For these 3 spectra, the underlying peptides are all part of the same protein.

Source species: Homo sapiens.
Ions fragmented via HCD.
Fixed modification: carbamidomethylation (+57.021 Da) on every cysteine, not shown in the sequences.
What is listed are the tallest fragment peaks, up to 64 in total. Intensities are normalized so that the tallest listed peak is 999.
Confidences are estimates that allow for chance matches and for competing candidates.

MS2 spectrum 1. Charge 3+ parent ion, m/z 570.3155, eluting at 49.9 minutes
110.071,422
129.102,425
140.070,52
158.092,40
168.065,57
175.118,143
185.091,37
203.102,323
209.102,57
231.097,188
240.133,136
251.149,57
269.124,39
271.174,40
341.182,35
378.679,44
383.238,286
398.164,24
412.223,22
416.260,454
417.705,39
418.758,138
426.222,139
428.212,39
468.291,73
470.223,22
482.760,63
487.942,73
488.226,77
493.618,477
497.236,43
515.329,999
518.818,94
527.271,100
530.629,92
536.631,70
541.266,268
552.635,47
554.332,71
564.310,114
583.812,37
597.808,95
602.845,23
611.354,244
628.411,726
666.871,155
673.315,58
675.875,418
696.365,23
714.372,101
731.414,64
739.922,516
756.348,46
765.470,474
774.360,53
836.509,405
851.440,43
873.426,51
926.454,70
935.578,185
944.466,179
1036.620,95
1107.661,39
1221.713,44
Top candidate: TEKENATVAHLVGALR
Certainty: 99%
Identified fragments: y5+ 515.329 | y6+ 628.411 | y14++ 739.922 | y14+++ 493.618 | y7+ 765.470 | y4+ 416.260 | immonium H 110.071 | y13++ 675.875 | y8+ 836.509 | a2+ 203.102 | y7++ 383.238 | b10++ 541.266 | y12++ 611.354 | b2+ 231.097 | y9+ 935.578 | b9+ 944.466 | y13-H2O++ 666.871 | y1+ 175.118 | y8++ 418.758 | parent-H2O+++ 564.310 | b11++ 597.808 | y10+ 1036.620 | y10++ 518.818 | y9++ 468.291 | y11++ 554.332 | b9-H2O+ 926.454 | y15+++ 536.631 | y14-NH3++ 731.414 | b6+ 673.315 | internal HL 251.149 | internal AH 209.102 | b7+ 774.360 | b8+ 873.426 | b7-H2O+ 756.348 | b7-H2O++ 378.679 | y12+ 1221.713 | y2-NH3+ 271.174 | y1-NH3+ 158.092 | b8-H2O++ 428.212 | y11+ 1107.661 | b3-H2O+ 341.182 | y12-NH3++ 602.845 | b4-H2O+ 470.223

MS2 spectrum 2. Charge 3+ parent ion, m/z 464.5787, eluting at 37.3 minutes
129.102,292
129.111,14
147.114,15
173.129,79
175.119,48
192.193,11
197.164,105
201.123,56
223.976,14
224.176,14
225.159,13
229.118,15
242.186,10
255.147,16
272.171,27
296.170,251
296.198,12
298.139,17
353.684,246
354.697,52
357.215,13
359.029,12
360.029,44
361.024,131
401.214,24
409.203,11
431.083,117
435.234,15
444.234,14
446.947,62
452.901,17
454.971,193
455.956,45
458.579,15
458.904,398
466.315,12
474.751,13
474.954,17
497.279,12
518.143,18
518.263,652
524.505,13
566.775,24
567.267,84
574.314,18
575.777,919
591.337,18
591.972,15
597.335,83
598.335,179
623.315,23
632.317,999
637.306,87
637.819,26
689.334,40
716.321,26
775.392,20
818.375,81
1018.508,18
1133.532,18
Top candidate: KIDSIEDRYPR
Certainty: 99%
Identified fragments: y10++ 632.317 | y9++ 575.777 | y8++ 518.263 | parent-NH3+++ 458.904 | y4++ 296.170 | y5++ 353.684 | y9-NH3++ 567.267 | y6-NH3+ 818.375 | internal SI-CO 173.129 | internal SI 201.123 | y1+ 175.119 | y5-NH3+ 689.334 | y2+ 272.171 | y9-H2O++ 566.775 | y10-H2O++ 623.315 | y4+ 591.337 | y4-NH3+ 574.314 | y2-NH3+ 255.147 | parent-H2O+++ 458.579 | y3+ 435.234 | internal ID 229.118 | b2-H2O+ 224.176 | b2-NH3+ 225.159 | b3+ 357.215 | y7++ 474.751 | y6-H2O++ 409.203 | b2+ 242.186

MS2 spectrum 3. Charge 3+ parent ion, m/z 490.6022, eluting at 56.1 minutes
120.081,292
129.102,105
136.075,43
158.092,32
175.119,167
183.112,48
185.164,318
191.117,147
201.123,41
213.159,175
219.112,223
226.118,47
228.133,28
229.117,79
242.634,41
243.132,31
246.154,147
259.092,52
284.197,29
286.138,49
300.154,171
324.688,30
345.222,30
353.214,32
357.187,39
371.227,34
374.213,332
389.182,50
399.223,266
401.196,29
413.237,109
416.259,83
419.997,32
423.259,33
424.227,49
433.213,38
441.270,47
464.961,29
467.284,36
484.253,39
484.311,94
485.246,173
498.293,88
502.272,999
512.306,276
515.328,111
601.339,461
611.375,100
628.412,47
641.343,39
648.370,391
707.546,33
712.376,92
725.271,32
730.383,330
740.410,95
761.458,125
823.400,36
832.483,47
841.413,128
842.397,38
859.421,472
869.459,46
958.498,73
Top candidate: LVADLVQ(deam)EVQQAR
Certainty: 99%
Identified fragments: y4+ 502.272 | y7+ 859.421 | y5+ 601.339 | y3+ 374.213 | y6+ 730.383 | a2+ 185.164 | b5+ 512.306 | b4+ 399.223 | b2+ 213.159 | y4-NH3+ 485.246 | internal ADL 300.154 | y1+ 175.119 | y2+ 246.154 | y7-H2O+ 841.413 | b6+ 611.375 | b7+ 740.410 | a5+ 484.311 | y6-H2O+ 712.376 | internal DL 229.117 | y8+ 958.498 | internal Q(deam)E 259.092 | internal VAD 286.138 | b8+ 869.459 | internal DL-CO 201.123 | y3-NH3+ 357.187 | y7-NH3+ 842.397 | a4+ 371.227 | y1-NH3+ 158.092 | b3+ 284.197 | internal VQ 228.133

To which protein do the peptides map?
FAS-associated death domain protein (FADD, Q13158).

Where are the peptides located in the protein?
KIDSIEDRYPR (125-135), TEKENATVAHLVGALR (151-166), LVADLVQEVQQAR (172-184).

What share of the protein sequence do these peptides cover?
40/208 residues (19%).